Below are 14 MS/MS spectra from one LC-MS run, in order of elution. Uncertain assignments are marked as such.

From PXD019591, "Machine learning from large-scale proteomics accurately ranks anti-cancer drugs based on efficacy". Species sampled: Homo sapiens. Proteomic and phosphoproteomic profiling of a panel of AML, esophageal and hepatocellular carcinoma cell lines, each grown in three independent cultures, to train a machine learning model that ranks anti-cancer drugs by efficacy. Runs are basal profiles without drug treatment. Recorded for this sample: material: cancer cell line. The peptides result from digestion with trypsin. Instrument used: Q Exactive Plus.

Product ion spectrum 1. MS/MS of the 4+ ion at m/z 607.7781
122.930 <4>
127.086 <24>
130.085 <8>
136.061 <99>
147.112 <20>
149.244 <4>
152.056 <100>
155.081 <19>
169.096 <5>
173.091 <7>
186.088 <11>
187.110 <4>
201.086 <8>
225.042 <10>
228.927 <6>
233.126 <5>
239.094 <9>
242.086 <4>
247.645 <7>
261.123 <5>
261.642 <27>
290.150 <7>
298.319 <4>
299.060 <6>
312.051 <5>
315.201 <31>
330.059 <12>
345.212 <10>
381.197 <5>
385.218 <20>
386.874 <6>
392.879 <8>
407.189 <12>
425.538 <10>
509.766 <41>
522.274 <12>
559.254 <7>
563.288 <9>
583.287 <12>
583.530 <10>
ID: RVEHGSGLTRT[Phospho]PSSEEIS[Phospho]PTK
Match confidence: speculative, 25%
Lower-ranked matches: RVEHGSGLTRTPSS[Phospho]EEIS[Phospho]PTK - speculative, 10%; RVEHGSGLTRTPS[Phospho]SEEIS[Phospho]PTK - speculative, 10%; RVEHGS[Phospho]GLTRTPSSEEIS[Phospho]PTK - speculative, 5%
Peak identities under the best match: 130.085 y1-NH3 | 147.112 y1 | 261.642 b4^2+ | 290.150 b5^2+ | 345.212 y3 | 385.218 b3 | 425.538 b11^3+ | 522.274 b4

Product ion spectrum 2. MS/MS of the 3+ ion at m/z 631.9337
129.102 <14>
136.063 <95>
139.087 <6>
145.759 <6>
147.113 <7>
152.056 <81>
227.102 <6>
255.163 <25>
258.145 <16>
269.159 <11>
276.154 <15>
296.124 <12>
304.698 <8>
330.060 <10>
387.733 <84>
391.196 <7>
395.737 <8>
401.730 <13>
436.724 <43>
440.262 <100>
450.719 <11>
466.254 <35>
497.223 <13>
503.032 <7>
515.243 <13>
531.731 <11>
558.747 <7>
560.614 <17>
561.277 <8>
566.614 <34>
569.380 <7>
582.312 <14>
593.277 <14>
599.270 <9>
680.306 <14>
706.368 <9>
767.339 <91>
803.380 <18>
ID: SRLT[Phospho]PVS[Phospho]PESSSTEEK
Match confidence: fair, 75%
Lower-ranked matches: S[Phospho]RLTPVS[Phospho]PESSSTEEK - speculative, 20%
Peak identities under the best match: 129.102 y1-H2O | 147.113 y1 | 258.145 y2-H2O | 269.159 b5-H3PO4^2+ | 276.154 y2 | 440.262 b4-H3PO4 | 450.719 b8-H3PO4^2+ | 497.223 y9^2+ | 515.243 b9-H3PO4^2+ | 531.731 y10-H3PO4^2+ | 558.747 b10-H3PO4^2+ | 593.277 y5 | 599.270 prec-H3PO4^3+ | 680.306 y6 | 767.339 y7 | 803.380 b7-H3PO4

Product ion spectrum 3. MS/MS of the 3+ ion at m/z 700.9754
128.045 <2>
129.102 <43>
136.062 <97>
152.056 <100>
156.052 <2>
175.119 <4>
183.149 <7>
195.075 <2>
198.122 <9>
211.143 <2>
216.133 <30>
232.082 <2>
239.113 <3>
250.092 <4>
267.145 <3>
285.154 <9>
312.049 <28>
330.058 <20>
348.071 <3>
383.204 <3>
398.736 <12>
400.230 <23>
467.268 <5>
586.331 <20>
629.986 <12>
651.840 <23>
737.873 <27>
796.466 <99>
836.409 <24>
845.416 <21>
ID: SKS[Phospho]QS[Phospho]SGSSATHPISVPGAR
Match confidence: speculative, 10%
Lower-ranked matches: SKS[Phospho]QSSGSS[Phospho]ATHPISVPGAR - speculative, 10%; SKS[Phospho]QSS[Phospho]GSSATHPISVPGAR - speculative, 10%; SKS[Phospho]QSSGS[Phospho]SATHPISVPGAR - speculative, 10%
Peak identities under the best match: 175.119 y1 | 198.122 b2-H2O | 216.133 b2 | 285.154 b3-H3PO4 | 383.204 y4-NH3 | 398.736 y8^2+ | 400.230 y4 | 467.268 y9^2+ | 586.331 y6 | 796.466 y8

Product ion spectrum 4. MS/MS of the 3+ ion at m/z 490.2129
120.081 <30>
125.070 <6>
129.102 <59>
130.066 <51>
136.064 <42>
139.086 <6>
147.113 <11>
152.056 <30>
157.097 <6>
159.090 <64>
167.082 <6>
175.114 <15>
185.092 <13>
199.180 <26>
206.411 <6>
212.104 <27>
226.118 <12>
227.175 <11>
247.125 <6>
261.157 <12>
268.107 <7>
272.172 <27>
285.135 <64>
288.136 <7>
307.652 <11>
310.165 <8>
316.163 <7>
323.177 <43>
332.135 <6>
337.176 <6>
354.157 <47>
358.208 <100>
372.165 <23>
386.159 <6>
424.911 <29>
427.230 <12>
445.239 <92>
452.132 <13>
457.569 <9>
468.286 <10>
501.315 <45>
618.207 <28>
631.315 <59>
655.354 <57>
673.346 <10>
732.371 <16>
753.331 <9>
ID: FHS[Phospho]PSTTWSPNK
Match confidence: good, 85%
Lower-ranked matches: FHSPS[Phospho]TTWSPNK - speculative, 10%
PTMs: phosphorylation on S3
Elemental formula: C63H90N17O22P
Theoretical neutral mass: 1467.6184 Da
Error: -1.0 ppm
Peak identities under the best match: 120.081 immonium F | 129.102 y1-H2O | 147.113 y1 | 157.097 PS-CO internal | 159.090 immonium W | 167.082 PS-H2O internal | 185.092 PS internal | 212.104 PN internal | 261.157 y2 | 285.135 b2 | 288.136 TW internal | 307.652 y5-NH3^2+ | 316.163 y5^2+ | 354.157 b3-H3PO4 | 358.208 y3 | 427.230 y4-H2O | 445.239 y4 | 452.132 b3 | 618.207 b5-H2O | 631.315 y5 | 732.371 y6

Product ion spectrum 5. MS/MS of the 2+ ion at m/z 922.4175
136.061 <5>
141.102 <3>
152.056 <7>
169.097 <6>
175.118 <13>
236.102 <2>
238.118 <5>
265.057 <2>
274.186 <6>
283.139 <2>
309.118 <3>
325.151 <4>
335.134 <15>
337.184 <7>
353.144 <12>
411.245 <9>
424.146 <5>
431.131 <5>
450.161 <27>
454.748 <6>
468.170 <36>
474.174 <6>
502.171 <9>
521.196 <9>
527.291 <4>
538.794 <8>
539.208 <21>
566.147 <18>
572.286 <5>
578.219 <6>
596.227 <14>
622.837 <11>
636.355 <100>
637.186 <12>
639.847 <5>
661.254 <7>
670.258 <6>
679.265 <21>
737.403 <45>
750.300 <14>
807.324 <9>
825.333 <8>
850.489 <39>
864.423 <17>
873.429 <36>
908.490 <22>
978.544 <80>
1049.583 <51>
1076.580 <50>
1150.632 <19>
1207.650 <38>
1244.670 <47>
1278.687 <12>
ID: [Gln->pyro-Glu]-QAST[Phospho]DAGTAGALTPQHVR
Match confidence: fair, 70%
Lower-ranked matches: [Gln->pyro-Glu]-QAS[Phospho]TDAGTAGALTPQHVR - speculative, 30%
Peak identities under the best match: 175.118 y1 | 274.186 y2 | 353.144 b4-H3PO4 | 411.245 y3 | 468.170 b5-H3PO4 | 539.208 b6-H3PO4 | 566.147 b5 | 596.227 b7-H3PO4 | 636.355 y5 | 637.186 b6 | 639.847 y13^2+ | 737.403 y6 | 825.333 b10-H3PO4 | 850.489 y7 | 873.429 prec-H3PO4^2+ | 978.544 y9 | 1049.583 y10 | 1150.632 y11 | 1207.650 y12 | 1278.687 y13

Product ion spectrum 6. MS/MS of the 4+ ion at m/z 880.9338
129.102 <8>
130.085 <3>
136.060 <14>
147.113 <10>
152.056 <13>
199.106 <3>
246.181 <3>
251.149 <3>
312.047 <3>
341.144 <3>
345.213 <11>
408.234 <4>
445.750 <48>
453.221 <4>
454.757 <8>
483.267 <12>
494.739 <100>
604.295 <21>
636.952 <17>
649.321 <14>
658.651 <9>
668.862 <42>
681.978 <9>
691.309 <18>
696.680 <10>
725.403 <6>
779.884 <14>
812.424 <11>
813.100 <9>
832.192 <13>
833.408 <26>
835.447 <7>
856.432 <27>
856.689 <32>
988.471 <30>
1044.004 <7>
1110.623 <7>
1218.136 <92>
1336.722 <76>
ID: VASRS[Phospho]PART[Phospho]PPASLYHGYLPENGVLRPEPTK
Match confidence: fair, 70%
Lower-ranked matches: VAS[Phospho]RSPART[Phospho]PPASLYHGYLPENGVLRPEPTK - speculative, 15%
Peak identities under the best match: 129.102 y1-H2O | 130.085 y1-NH3 | 147.113 y1 | 199.106 PT internal | 341.144 PEN internal | 345.213 y3 | 453.221 b8^2+ | 483.267 b5-H3PO4 | 494.739 b9-H3PO4^2+ | 636.952 b17^3+ | 668.862 y12^2+ | 691.309 b18^3+ | 725.403 y13^2+ | 812.424 y22^3+ | 835.447 y15^2+ | 856.432 prec-H3PO4^4+ | 856.689 prec-H3PO4^4+ isotope | 988.471 b9-H3PO4 | 1044.004 b19-H3PO4^2+ | 1110.623 y10 | 1218.136 y22^2+ | 1336.722 y12

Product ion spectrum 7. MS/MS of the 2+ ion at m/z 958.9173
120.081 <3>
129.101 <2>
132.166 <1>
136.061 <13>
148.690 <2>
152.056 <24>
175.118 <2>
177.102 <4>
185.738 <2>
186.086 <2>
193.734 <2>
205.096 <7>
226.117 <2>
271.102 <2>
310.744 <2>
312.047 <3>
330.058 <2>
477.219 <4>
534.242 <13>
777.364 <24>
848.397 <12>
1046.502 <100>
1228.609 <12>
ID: GFGQSNS[Phospho]LPTAGSVGGGMGR
Match confidence: fair, 80%
Lower-ranked matches: GFGQS[Phospho]NSLPTAGSVGGGMGR - speculative, 10%
Peak identities under the best match: 120.081 immonium F | 175.118 y1 | 177.102 a2 | 186.086 GQ internal | 205.096 b2 | 477.219 y5 | 534.242 y6 | 777.364 y9 | 848.397 y10 | 1046.502 y12 | 1228.609 y14-H3PO4

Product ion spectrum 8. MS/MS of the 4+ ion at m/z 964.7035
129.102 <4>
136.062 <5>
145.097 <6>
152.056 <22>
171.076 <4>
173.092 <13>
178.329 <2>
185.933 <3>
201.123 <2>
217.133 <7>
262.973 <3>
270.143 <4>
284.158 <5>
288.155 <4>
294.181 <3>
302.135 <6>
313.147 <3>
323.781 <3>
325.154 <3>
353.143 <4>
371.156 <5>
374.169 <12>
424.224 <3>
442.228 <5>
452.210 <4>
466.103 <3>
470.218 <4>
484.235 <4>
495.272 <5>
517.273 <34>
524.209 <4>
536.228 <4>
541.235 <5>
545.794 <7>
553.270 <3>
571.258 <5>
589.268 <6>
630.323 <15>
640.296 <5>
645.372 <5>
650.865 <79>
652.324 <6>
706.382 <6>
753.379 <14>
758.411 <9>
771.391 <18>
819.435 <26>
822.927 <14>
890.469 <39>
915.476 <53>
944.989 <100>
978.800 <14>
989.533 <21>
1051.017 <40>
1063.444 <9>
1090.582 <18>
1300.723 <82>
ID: TAESVTS[Phospho]LPSQNNGTTSPDPFESQPLTVASSKPSSAR
Match confidence: speculative, 25%
Lower-ranked matches: TAESVTSLPSQNNGTTS[Phospho]PDPFESQPLTVASSKPSSAR - speculative, 20%; TAES[Phospho]VTSLPSQNNGTTSPDPFESQPLTVASSKPSSAR - speculative, 20%; TAESVT[Phospho]SLPSQNNGTTSPDPFESQPLTVASSKPSSAR - speculative, 10%
Peak identities under the best match: 145.097 a2 | 173.092 b2 | 201.123 VT internal | 270.143 SVT-H2O internal | 288.155 SVT internal | 302.135 b3 | 371.156 b4-H2O | 374.169 PFE internal | 470.218 b5-H2O | 495.272 y10^2+ | 517.273 y5 | 541.235 PSQNN internal | 545.794 y11^2+ | 630.323 y18^3+ | 645.372 y6 | 650.865 y13^2+ | 706.382 y14-NH3^2+ | 758.411 y15^2+ | 771.391 b8-H3PO4 | 819.435 y8 | 822.927 y16^2+ | 890.469 y9 | 944.989 y18^2+ | 989.533 y10 | 1051.017 y20^2+ | 1090.582 y11 | 1300.723 y13

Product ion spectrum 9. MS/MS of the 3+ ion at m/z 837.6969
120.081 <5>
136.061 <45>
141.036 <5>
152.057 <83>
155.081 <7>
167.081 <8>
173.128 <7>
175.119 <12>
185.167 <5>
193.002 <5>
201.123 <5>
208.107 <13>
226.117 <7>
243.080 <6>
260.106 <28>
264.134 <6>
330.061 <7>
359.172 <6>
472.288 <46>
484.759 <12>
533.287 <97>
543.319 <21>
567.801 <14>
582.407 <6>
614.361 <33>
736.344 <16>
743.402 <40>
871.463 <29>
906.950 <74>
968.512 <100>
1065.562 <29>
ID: VC[Carbamidomethyl]VGS[Phospho]PPGPGFGSS[Phospho]PPGAEAAPSLR
Match confidence: good, 85%
Lower-ranked matches: VC[Carbamidomethyl]VGS[Phospho]PPGPGFGS[Phospho]SPPGAEAAPSLR - speculative, 10%
PTMs: carbamidomethylation on C2, phosphorylation on S5 and phosphorylation on S14
Elemental formula: C102H161N29O39P2S
Theoretical neutral mass: 2510.0702 Da
Error: -0.5 ppm
Peak identities under the best match: 120.081 immonium F | 155.081 PG internal | 173.128 SL-CO internal | 175.119 y1 | 201.123 SL internal | 226.117 PGA internal | 260.106 b2 | 359.172 b3 | 472.288 y4 | 484.759 y10^2+ | 533.287 y11^2+ | 543.319 y5 | 567.801 y12-H3PO4^2+ | 614.361 y6 | 736.344 b8-H3PO4 | 743.402 y7 | 871.463 y9 | 968.512 y10 | 1065.562 y11

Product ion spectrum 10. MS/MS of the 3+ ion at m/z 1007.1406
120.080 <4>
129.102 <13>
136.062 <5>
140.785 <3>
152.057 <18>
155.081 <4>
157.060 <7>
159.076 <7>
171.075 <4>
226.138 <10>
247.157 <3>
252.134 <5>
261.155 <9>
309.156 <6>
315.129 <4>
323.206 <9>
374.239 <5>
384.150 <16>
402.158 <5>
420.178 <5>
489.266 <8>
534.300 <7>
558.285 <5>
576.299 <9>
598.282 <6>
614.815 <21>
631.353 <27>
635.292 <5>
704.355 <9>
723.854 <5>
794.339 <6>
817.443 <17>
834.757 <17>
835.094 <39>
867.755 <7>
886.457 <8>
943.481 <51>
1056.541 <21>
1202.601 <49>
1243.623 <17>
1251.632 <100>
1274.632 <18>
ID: TGSSSPPGGPPKPGSQLDSMLGS[Phospho]LQSDLNK
Match confidence: good, 90%
PTMs: phosphorylation on S23
Elemental formula: C123H204N35O49PS
Theoretical neutral mass: 3018.4005 Da
Error: -0.2 ppm
Peak identities: 129.102 y1-H2O | 155.081 PG internal | 159.076 b2 | 252.134 PPG internal | 261.155 y2 | 309.156 PPGG internal | 315.129 b4-H2O | 323.206 PPK internal | 374.239 y3 | 402.158 b5-H2O | 489.266 y4 | 534.300 PGGPPK internal | 558.285 y5-H2O | 576.299 y5 | 598.282 PGSQLD internal | 704.355 y6 | 817.443 y7 | 886.457 y8-H3PO4 | 943.481 y9-H3PO4 | 1251.632 y25-H3PO4^2+ | 1274.632 y12-H3PO4

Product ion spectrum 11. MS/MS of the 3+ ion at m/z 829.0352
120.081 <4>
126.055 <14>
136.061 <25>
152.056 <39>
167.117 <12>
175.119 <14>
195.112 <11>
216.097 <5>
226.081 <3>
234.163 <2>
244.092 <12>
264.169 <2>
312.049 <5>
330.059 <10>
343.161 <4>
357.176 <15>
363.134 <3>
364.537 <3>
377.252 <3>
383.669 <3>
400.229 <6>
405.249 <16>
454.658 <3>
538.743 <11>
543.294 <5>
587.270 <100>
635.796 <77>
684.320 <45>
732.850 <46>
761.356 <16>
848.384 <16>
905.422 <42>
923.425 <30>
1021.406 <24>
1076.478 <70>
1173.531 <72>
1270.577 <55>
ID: GSSMSS[Phospho]PPPLPPPPPMSPSWSER
Match confidence: tentative, 60%
Lower-ranked matches: GSSMS[Phospho]SPPPLPPPPPMSPSWSER - speculative, 20%
Peak identities under the best match: 167.117 PP-CO internal | 175.119 y1 | 195.112 PP internal | 363.134 b4 | 405.249 PPPL internal | 538.743 y9^2+ | 587.270 y10^2+ | 635.796 y11^2+ | 684.320 y12^2+ | 732.850 y13^2+ | 761.356 y6 | 848.384 y7 | 923.425 b10-H3PO4 | 1021.406 b10 | 1076.478 y9 | 1173.531 y10 | 1270.577 y11

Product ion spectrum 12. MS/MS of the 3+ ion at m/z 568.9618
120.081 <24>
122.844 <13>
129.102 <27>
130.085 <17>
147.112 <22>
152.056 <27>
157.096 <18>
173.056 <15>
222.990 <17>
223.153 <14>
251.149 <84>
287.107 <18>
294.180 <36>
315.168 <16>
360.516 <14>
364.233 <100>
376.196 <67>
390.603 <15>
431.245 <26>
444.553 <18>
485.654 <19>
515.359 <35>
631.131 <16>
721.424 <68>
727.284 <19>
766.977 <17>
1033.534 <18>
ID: LHLPIGDS[Phospho]ASNLLFK
Match confidence: good, 95%
PTMs: phosphorylation on S8
Elemental formula: C75H122N19O24P
Theoretical neutral mass: 1703.8648 Da
Error: -0.7 ppm
Peak identities: 120.081 immonium F | 129.102 y1-H2O | 130.085 y1-NH3 | 147.112 y1 | 173.056 GD internal | 223.153 a2 | 251.149 b2 | 294.180 y2 | 315.168 SNL internal | 364.233 b3 | 431.245 y8-H3PO4^2+ | 721.424 y6 | 1033.534 y10-H3PO4

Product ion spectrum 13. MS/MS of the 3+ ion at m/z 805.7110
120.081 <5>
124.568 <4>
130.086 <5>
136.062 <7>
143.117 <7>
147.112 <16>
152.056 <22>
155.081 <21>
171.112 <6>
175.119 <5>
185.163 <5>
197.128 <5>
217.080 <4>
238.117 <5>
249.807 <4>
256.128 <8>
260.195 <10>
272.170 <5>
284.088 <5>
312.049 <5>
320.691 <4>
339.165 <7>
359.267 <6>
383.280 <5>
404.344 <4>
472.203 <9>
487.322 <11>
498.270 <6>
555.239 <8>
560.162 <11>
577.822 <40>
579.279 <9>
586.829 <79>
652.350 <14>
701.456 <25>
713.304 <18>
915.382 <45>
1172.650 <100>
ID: STSDGS[Phospho]PVMAVMPGTTDTIQVLK
Match confidence: tentative, 50%
Lower-ranked matches: S[Phospho]TSDGSPVMAVMPGTTDTIQVLK - speculative, 25%; STS[Phospho]DGSPVMAVMPGTTDTIQVLK - speculative, 10%; ST[Phospho]SDGSPVMAVMPGTTDTIQVLK - speculative, 5%
Peak identities under the best match: 130.086 y1-NH3 | 143.117 AV-CO internal | 147.112 y1 | 155.081 PG internal | 171.112 AV internal | 197.128 PV internal | 217.080 TD internal | 238.117 PGT-H2O internal | 256.128 PGT internal | 260.195 y2 | 359.267 y3 | 472.203 PGTTD internal | 487.322 y4 | 498.270 PVMAV internal | 577.822 y11-H2O^2+ | 586.829 y11^2+ | 652.350 y12^2+ | 701.456 y6 | 713.304 b8-H3PO4 | 915.382 b10-H3PO4 | 1172.650 y11

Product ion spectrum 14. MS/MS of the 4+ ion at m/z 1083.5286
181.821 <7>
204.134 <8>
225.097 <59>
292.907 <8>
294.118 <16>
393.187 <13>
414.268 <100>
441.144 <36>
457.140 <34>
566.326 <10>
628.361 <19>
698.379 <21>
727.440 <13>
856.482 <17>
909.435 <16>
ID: SHS[Phospho]VGGPLQNIDFTQRPFHGISTVS[Phospho]LPNSLQEVVDPLGK
Match confidence: speculative, 25%
Lower-ranked matches: SHS[Phospho]VGGPLQNIDFTQRPFHGIS[Phospho]TVSLPNSLQEVVDPLGK - speculative, 25%; SHS[Phospho]VGGPLQNIDFTQRPFHGIST[Phospho]VSLPNSLQEVVDPLGK - speculative, 10%; SHS[Phospho]VGGPLQNIDFT[Phospho]QRPFHGISTVSLPNSLQEVVDPLGK - speculative, 10%
Peak identities under the best match: 204.134 y2 | 225.097 b2 | 294.118 b3-H3PO4 | 393.187 b4-H3PO4 | 414.268 y4 | 566.326 PLQNI internal | 628.361 y6 | 698.379 y13^2+ | 727.440 y7 | 856.482 y8 | 909.435 b16^2+